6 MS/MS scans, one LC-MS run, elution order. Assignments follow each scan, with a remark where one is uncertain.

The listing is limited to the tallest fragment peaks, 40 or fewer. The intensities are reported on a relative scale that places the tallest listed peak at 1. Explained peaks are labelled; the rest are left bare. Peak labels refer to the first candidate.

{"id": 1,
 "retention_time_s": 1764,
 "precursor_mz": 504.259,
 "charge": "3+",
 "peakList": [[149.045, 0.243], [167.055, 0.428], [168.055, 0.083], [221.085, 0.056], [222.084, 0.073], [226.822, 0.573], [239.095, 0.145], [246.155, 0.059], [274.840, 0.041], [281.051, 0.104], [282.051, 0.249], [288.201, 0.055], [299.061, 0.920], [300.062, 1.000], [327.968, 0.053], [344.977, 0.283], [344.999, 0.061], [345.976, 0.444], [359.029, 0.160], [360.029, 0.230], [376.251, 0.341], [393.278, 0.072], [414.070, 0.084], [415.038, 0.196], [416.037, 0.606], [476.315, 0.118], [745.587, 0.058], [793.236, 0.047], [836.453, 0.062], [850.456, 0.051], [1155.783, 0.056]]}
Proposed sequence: unidentified

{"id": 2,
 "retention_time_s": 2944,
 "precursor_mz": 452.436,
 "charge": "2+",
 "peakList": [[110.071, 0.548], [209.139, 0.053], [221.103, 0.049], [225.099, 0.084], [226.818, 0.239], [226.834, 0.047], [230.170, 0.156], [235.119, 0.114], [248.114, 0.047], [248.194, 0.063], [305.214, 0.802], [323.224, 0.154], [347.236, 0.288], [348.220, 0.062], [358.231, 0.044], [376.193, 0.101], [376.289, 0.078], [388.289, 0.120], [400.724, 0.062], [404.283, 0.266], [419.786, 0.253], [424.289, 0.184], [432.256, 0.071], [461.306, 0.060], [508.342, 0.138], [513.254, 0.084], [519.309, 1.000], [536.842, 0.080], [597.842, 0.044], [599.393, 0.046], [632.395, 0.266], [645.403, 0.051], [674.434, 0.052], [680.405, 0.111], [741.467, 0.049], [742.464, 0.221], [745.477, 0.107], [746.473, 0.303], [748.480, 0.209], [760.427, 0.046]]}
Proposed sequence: no reliable match

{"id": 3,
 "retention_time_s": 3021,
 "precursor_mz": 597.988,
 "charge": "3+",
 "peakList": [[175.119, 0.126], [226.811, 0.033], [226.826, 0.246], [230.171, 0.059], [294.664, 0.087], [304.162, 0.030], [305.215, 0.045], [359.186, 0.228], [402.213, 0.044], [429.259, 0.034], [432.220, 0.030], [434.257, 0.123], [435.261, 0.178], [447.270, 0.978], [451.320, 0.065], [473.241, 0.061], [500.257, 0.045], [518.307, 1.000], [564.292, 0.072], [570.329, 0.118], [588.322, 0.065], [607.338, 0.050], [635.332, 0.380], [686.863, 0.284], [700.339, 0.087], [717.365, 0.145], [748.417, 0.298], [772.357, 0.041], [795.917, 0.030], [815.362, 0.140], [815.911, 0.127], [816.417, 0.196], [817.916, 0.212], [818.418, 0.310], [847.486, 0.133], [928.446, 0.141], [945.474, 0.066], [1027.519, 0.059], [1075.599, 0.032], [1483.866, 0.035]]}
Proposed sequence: none found

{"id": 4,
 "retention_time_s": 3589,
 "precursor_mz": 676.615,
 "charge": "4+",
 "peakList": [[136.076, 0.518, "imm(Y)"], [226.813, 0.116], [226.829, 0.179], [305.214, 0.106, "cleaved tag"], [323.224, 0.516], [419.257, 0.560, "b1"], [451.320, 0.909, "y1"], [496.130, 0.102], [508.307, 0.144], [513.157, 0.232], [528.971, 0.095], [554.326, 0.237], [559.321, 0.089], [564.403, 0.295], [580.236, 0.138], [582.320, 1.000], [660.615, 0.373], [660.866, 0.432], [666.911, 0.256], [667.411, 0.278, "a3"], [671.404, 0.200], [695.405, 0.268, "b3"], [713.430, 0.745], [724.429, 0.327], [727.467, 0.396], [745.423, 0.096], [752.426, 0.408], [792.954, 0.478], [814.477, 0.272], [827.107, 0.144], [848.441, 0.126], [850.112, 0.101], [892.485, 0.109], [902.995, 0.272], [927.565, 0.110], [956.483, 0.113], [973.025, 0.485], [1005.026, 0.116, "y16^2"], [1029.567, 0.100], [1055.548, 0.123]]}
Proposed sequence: [+304.2071]-NIYPSLESADLGMDEVITK[+304.2071] (confidence 50%); something else (confidence 50%)

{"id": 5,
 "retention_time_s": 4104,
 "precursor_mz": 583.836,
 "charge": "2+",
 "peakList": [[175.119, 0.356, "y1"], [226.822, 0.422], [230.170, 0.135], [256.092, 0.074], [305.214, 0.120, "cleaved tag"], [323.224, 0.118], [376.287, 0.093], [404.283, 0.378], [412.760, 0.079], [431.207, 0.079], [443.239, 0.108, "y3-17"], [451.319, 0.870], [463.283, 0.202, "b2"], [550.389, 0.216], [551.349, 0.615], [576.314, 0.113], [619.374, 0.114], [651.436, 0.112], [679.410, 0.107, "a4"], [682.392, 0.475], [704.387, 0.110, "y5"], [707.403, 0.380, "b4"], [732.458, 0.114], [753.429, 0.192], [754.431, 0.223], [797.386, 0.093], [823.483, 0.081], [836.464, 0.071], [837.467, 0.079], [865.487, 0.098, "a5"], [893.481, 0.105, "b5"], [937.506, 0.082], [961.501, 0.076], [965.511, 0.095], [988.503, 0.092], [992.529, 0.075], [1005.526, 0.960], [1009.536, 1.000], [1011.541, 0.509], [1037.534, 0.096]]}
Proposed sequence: [+304.2071]-GTPFWVR (confidence 55%); something else (confidence 45%)

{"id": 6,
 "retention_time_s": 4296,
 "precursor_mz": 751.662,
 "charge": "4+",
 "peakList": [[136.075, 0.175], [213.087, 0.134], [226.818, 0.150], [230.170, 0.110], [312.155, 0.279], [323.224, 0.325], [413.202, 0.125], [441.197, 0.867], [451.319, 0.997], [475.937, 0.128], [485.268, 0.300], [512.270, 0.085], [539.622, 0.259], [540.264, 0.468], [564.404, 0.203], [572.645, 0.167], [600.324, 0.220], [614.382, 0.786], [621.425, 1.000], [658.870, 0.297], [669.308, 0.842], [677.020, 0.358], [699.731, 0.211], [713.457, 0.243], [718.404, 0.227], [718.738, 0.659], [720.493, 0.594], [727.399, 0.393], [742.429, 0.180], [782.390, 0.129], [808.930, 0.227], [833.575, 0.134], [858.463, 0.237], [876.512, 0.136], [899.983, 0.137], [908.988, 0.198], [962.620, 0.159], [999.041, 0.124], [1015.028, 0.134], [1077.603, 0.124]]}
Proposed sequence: no reliable match

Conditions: Sample species: Bdellovibrio bacteriovorus HD100. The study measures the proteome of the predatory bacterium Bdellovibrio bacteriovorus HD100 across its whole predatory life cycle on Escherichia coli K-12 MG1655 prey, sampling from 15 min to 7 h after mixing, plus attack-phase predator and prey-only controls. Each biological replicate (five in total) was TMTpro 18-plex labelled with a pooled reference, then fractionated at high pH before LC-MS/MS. Recorded for this sample: strain: HD100 and K-12 MG1655; material: cell pellet; genotype: wild type; medium: Ca/HEPES buffer. Cleavage enzyme: trypsin. Data were collected on Orbitrap Fusion Lumos.